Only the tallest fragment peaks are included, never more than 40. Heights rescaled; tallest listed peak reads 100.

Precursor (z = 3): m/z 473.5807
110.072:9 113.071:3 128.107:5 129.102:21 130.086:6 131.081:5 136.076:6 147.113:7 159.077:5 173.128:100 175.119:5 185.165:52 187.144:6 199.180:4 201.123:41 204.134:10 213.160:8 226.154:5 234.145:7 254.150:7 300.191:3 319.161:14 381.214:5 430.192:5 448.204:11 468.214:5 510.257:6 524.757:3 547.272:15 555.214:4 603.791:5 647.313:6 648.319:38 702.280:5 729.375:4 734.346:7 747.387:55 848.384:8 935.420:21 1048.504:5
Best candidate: VIGTISNSHEFSK
How sure: almost certain, 99%
Modified residues: none
Formula: C62H99N17O21
Theoretical neutral mass: 1417.7201 Da
Precursor mass error: +0.1 ppm
Explained intensity: 34%
Bond coverage: 10 of 12
Neutral mass: 1417.720 Da
Stretches of unproven order: V1-I2, G3-T4
Ions assigned:
110.072 9 imm H
113.071 3 n/a
128.107 5 n/a
129.102 21 y1-18
130.086 6 y1-17
131.081 5 n/a
136.076 6 n/a
147.113 7 y1
159.077 5 n/a
173.128 100 n/a
175.119 5 n/a
185.165 52 a2
187.144 6 n/a
199.180 4 n/a
201.123 41 n/a
204.134 10 n/a
213.160 8 b2
226.154 5 n/a
234.145 7 y2
254.150 7 n/a
300.191 3 n/a
319.161 14 n/a
381.214 5 y3
430.192 5 n/a
448.204 11 n/a
468.214 5 y8(2+)
510.257 6 y4
524.757 3 y9(2+)
547.272 15 n/a
555.214 4 n/a
603.791 5 y11(2+)
647.313 6 y5
648.319 38 n/a
702.280 5 n/a
729.375 4 n/a
734.346 7 y6
747.387 55 n/a
848.384 8 y7
935.420 21 y8
1048.504 5 y9
Probably co-isolated: SIVTVEDGK, 2+, precursor 474.26. Ions: 201.123 b2; 204.134 y2; 300.191 b3; 319.161 y3; 448.204 y4; 547.272 y5; 648.319 y6; 747.387 y7

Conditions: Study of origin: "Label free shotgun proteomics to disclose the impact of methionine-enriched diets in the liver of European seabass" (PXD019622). organism=Dicentrarchus labrax. The sample: material: liver; time: 85 days of feeding. The protease here was trypsin. The experiment used Q Exactive as its mass spectrometer.